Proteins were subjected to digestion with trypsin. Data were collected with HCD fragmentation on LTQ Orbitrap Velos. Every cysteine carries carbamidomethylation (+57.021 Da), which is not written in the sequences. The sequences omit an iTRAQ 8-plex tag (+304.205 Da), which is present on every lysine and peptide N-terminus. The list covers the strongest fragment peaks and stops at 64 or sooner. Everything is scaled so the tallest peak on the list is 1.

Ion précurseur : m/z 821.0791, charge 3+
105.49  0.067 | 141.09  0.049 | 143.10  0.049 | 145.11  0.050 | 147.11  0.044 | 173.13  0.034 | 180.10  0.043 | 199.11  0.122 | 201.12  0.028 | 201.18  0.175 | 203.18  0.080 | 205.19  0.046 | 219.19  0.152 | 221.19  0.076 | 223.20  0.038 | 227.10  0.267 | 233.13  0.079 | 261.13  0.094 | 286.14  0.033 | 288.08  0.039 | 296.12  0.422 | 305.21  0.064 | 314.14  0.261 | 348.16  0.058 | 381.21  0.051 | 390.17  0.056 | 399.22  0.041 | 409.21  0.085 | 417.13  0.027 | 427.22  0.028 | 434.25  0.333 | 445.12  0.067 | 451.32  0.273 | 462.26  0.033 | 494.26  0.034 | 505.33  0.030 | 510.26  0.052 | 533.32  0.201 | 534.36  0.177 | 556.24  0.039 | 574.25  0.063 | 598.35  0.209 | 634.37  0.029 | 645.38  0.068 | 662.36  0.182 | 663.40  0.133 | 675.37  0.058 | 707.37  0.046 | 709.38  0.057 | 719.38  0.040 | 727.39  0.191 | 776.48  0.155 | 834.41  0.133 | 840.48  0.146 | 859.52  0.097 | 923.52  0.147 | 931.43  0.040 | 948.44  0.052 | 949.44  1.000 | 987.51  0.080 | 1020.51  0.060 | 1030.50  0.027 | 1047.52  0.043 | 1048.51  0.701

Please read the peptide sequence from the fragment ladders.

Neutral precursor mass: 2460.215 Da, from m/z 821.0791 at charge 3+.

The y-ion series, read from the C-terminus, with a start of 19.018 (water plus a proton):
y1 451.32: +432.30 = K(+304.21)
y2 598.35: +147.03 = M(+15.99)
y3 727.39: +129.04 = E
y4 840.48: +113.09 = L/I
y5 987.51: +147.03 = M(+15.99)
Last y ion to whole peptide (MH+): 1473.71 = residues left unassigned

b series, N-terminal end first, starting from the mass of a proton (1.007):
b1 434.25: +433.24 = E with the terminal +304.21
b2 533.32: +99.07 = V
b3 662.36: +129.04 = E
b4 719.38: +57.02 = G
b5 834.41: +115.03 = D
b6 949.44: +115.03 = D
b7 1048.51: +99.07 = V

Across the two ladders, b 1048.51 to the complement of y 987.51: 426.21 = residues left unassigned

Together the steps give EVEGDDV[gap 426.21]M[Oxidation]LEM[Oxidation]K, with each open stretch written as its mass. Read L as L or I.

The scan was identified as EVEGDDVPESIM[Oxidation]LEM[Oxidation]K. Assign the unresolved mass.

426.21 = PESI (calculated 426.211)
Its calculated mass is 2460.223 Da, and the precursor gives 2460.215.

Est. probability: 99%
Explained peaks: y1 +K = 451.32 | y2 +M[Oxidation] = 598.35 | y3 +E = 727.39 | y4 +L = 840.48 | y5 +M[Oxidation] = 987.51 | y5^2 = 494.26 | y9^2 = 707.37 | b1 +E = 434.25 | b2 +V = 533.32 | b3 +E = 662.36 | b4 +G = 719.38 | b5 +D = 834.41 | b6 +D = 949.44 | b7 +V = 1048.51 | y2-CH4SO = 534.36 | y3-CH4SO = 663.40 | y3-H2O = 709.38 | y4-CH4SO = 776.48 | y5-CH4SO = 923.52 | y5-CH4SO^2 = 462.26 | y9-CH4SO^2 = 675.37 | b6-H2O = 931.43 | b7-H2O = 1030.50 | a2 = 505.33 | a3 = 634.37 | a7 = 1020.51 | internal SI-CO = 173.13 | internal PE-CO = 199.11 | internal SI = 201.12 | internal PE = 227.10 | internal IM[Oxidation]-CO = 233.13 | internal IM[Oxidation] = 261.13 | internal VEG = 286.14 | internal GDD = 288.08 | internal PES-H2O = 296.12 | internal PES = 314.14 | internal SIM[Oxidation] = 348.16 | internal M[Oxidation]LE = 390.17 | internal EGDD = 417.13 | internal PESI = 427.22 | internal PESIM[Oxidation] = 574.25 | cleaved tag = 305.21